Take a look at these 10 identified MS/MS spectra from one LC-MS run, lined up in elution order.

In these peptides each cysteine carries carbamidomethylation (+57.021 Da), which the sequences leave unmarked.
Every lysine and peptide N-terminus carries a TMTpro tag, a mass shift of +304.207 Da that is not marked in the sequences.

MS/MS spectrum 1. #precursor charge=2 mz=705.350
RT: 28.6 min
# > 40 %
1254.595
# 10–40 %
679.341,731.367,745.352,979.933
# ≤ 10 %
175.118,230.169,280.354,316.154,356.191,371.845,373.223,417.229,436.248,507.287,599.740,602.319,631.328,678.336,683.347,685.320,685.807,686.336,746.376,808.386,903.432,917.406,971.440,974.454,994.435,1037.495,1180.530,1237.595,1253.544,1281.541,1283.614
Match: MAGDETQPTR [very strong, 99%]
Modified residues: only the fixed ones
Calculated monoisotopic mass: 1408.6941 Da
Measured neutral mass: 1408.685 Da
Order not shown by the fragments: G3-D4, T6-Q7, P8-T9
What each peak is: y6 at 731.367, b4 at 679.341, y1 at 175.118, y5 at 602.319, y3-NH3 at 356.191, y9 at 974.454, b7 at 1037.495, b5 at 808.386, b1 at 436.248, y8 at 903.432, b2 at 507.287, y3 at 373.223

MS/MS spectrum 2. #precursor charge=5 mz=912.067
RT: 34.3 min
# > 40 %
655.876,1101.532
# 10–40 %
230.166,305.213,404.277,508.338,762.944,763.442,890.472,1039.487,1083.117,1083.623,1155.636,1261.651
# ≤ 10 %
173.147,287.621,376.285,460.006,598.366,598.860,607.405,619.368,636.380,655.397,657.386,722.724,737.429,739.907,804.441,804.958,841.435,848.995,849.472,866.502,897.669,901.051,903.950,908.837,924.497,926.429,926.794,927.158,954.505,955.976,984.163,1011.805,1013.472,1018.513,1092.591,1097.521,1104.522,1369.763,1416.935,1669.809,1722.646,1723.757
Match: VSQGSKDPAEGDGAQPEETPRDGDKPEETQGK [strong, 90%]
Modified residues: only the fixed ones
Calculated monoisotopic mass: 4555.3420 Da
Measured neutral mass: 4555.299 Da
Order not shown by the fragments: S2-Q3, G4-S5, P8-E10, G11-D12, G13-A14, P16-E18, T19-D24, P26-E27, E28-Q30, G31-K32
What each peak is: b7++ at 655.876, b5 at 763.442, b1 at 404.277, y8++ at 762.944, b12++ at 890.472, intact tag at 305.213, y2 at 508.338, y5-NH3 at 849.472, b15++ at 1018.513, a1 at 376.285, b10++ at 804.441, b14++ at 954.505, y7 at 1092.591, b6++ at 598.366, y14+++ at 722.724, b3 at 619.368, y5 at 866.502

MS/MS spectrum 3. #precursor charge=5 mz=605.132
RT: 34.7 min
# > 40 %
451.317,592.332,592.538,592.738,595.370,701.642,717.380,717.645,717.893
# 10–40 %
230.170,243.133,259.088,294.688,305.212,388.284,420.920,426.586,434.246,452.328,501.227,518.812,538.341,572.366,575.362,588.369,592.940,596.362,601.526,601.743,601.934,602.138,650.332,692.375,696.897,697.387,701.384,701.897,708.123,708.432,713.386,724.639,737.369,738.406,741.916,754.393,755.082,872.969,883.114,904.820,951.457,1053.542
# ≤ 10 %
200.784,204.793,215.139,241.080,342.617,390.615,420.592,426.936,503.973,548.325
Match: ESESVDKVM(ox)DQKEHK [very strong, 99%]
Modified residues: oxidation on M9
Calculated monoisotopic mass: 3020.6595 Da
Measured neutral mass: 3020.624 Da
Order not shown by the fragments: S2-E3, V5-D6, D10-Q11, K12-E13
What each peak is: prec-CH4SO^5 M+1 at 592.538, prec-CH4SO^5 at 592.332, prec-CH4SO^5 M+2 at 592.738, y1 at 451.317, prec-CH4SO^5 M+3 at 592.940, b7++ at 692.375, b6 at 951.457, y6++ at 696.897, intact tag at 305.212, b4 at 737.369, prec-NH3^5 at 601.743, y2 at 588.369, prec-H2O^5 at 601.526, y4++ at 575.362, b8++ at 741.916, b1 at 434.246, y2++ at 294.688, b3 at 650.332

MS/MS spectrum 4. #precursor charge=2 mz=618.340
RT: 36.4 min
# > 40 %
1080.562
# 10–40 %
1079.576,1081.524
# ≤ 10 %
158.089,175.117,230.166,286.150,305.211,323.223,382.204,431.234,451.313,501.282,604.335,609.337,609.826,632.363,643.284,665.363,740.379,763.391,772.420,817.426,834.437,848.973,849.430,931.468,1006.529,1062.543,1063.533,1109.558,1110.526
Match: NGGVMAVGAR [strong, 90%]
Modified residues: only the fixed ones
Calculated monoisotopic mass: 1234.6777 Da
Measured neutral mass: 1234.665 Da
Order not shown by the fragments: G2-V4, M5-A6, V7-A9
What each peak is: y1 at 175.117, prec-NH3++ at 609.826, b4 at 632.363, y9 at 817.426, b6 at 834.437, intact tag at 305.211, prec-H2O++ at 609.337, y3-NH3 at 286.150, y1-NH3 at 158.089

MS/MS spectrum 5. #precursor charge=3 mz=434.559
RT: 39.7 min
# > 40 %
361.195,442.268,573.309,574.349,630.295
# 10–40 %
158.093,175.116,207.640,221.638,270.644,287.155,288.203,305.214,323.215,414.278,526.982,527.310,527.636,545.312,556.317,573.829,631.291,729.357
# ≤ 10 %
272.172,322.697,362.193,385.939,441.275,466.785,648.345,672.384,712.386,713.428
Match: HMVGPDWR [very strong, 98%]
Modified residues: only the fixed ones
Calculated monoisotopic mass: 1300.6671 Da
Measured neutral mass: 1300.655 Da
Order not shown by the fragments: G4-D6
What each peak is: b1 at 442.268, y2 at 361.195, y5 at 630.295, b2 at 573.309, y1 at 175.116, y6 at 729.357, b1++ at 221.638, a1 at 414.278, intact tag at 305.214, a2 at 545.312, y1-NH3 at 158.093, b2++ at 287.155, b3 at 672.384

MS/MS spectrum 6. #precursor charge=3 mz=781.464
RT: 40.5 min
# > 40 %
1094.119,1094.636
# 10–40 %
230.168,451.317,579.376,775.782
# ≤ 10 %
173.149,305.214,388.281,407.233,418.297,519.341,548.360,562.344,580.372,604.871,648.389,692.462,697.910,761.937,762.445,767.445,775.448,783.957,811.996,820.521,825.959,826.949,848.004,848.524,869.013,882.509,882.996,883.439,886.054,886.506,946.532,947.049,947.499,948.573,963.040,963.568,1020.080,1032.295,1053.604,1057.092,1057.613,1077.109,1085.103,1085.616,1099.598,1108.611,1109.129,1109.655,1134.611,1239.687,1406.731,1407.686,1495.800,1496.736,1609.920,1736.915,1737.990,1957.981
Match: LTEQKGEQQIQK [very strong, 99%]
Modified residues: only the fixed ones
Calculated monoisotopic mass: 2341.3787 Da
Measured neutral mass: 2341.370 Da
Order not shown by the fragments: Q4-K5, G6-E7
What each peak is: y1 at 451.317, prec-NH3+++ at 775.782, y2 at 579.376, b9++ at 825.959, b1 at 418.297, intact tag at 305.214, b10++ at 882.509, b11++ at 946.532, y3 at 692.462, b8++ M+1 at 762.445, prec-H2O+++ at 775.448, y11++ at 963.040, b5++ at 604.871, b7++ at 697.910, b8++ at 761.937, y2-NH3 at 562.344, y4 at 820.521, y5 at 948.573, b3 at 648.389, b2 at 519.341, y9++ at 848.004

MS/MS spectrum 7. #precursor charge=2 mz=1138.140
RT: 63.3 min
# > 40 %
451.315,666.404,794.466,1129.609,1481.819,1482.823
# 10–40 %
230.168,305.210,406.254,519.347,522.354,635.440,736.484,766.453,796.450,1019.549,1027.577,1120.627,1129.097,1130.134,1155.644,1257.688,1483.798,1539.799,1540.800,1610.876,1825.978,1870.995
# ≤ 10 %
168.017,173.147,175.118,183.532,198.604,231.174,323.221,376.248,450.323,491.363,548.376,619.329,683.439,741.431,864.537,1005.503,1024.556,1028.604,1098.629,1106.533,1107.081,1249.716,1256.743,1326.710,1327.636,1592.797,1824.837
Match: TLFQPQTGAYQTLAK [very strong, 99%]
Modified residues: only the fixed ones
Calculated monoisotopic mass: 2274.2869 Da
Measured neutral mass: 2274.265 Da
Order not shown by the fragments: P5-T7, A9-Y10
What each peak is: b4 at 794.466, y11 M+1 at 1482.823, y11 at 1481.819, y1 at 451.315, b3 at 666.404, prec-NH3++ at 1129.609, y2 at 522.354, b2 at 519.347, b1 at 406.254, b7 at 1120.627, y4 at 736.484, y3 at 635.440, y8 at 1155.644, intact tag at 305.210, b11 M+1 at 1540.800, y12-H2O++ at 796.450, b11 at 1539.799, y7 at 1098.629, y5 at 864.537, y11++ at 741.431

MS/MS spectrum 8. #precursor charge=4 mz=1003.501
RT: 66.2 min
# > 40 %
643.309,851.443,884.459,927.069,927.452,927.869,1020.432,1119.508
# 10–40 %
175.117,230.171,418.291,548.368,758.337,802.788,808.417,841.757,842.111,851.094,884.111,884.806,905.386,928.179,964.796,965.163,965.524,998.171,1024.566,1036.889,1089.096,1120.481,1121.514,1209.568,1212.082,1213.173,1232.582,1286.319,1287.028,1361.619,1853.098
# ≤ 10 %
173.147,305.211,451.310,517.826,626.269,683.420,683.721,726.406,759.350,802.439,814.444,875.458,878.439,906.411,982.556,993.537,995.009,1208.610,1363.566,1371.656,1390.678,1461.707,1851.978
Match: LLPERKEVEETDEMDQVELVDFDPNQER [strong, 90%]
Modified residues: only the fixed ones
Calculated monoisotopic mass: 4010.0076 Da
Measured neutral mass: 4009.975 Da
Order not shown by the fragments: L2-D12, M14-D15, D21-F22, P24-E27
What each peak is: y5 at 643.309, y8 at 1020.432, y9 at 1119.508, b16+++ at 851.094, y11 at 1361.619, b15+++ at 808.417, y6 at 758.337, y10 at 1232.582, y1 at 175.117, b1 at 418.291, b13++ at 1089.096, b12++ at 1024.566, intact tag at 305.211, b13+++ at 726.406

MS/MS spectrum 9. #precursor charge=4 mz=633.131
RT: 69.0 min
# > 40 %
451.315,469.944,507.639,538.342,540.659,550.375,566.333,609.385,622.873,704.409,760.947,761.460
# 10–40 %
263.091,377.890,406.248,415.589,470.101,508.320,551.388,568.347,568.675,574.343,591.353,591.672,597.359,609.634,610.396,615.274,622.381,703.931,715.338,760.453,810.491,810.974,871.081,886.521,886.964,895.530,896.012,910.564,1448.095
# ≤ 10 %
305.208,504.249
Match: HKDAAIYLVTSLASK [very strong, 99%]
Modified residues: only the fixed ones
Calculated monoisotopic mass: 2528.5148 Da
Measured neutral mass: 2528.495 Da
Order not shown by the fragments: H1-A5, S11-L12
What each peak is: y3 at 609.385, y2 at 538.342, b7++ at 704.409, y1 at 451.315, b6++ at 622.873, b7+++ at 469.944, b8+++ at 507.639, b8++ at 760.947, b5++ at 566.333, b9+++ at 540.659, b6+++ at 415.589, b9++ at 810.491, b5+++ at 377.890, b11-H2O++ at 895.530, b11-NH3++ at 896.012, b10+++ at 574.343, y6 at 910.564

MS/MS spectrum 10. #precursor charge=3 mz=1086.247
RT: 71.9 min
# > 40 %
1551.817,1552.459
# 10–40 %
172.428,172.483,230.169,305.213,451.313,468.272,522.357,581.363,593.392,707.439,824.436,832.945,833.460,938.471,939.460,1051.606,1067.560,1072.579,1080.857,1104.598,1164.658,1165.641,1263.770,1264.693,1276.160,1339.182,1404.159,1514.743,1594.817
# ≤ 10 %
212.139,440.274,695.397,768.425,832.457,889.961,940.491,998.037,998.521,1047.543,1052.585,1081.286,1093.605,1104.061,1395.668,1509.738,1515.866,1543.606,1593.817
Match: YINENLIVNTDELGRDCLINAAK [very strong, 99%]
Modified residues: only the fixed ones
Calculated monoisotopic mass: 3255.7419 Da
Measured neutral mass: 3255.719 Da
Order not shown by the fragments: V8-N9, E12-I19
What each peak is: b1 at 468.272, y1 at 451.313, b2 at 581.363, intact tag at 305.213, y2 at 522.357, b7 at 1164.658, b5 at 938.471, b4 at 824.436, b11 M+1 at 1594.817, y3 at 593.392, y4 at 707.439, b11 at 1593.817, y12++ at 832.457, a1 at 440.274, b3 at 695.397, y13++ at 889.961, y14++ at 940.491

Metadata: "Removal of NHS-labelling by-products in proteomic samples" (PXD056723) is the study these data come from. Organisms in this study: Homo sapiens and Bos taurus. Tryptic digests labelled with TMTpro, quenched/treated with Tris, hydroxylamine or methylamine (or methanol, ammonium hydroxide for protein mix, 3 h); channels pooled and phosphopeptides enriched with magnetic Zr IMAC beads; LC-MS/MS on Orbitrap Ascend. The sample: strain: Expi293; material: cell line tryptic peptides; treatment: Tris quench. Proteolytic enzyme: trypsin. Acquired on Orbitrap Ascend with HCD.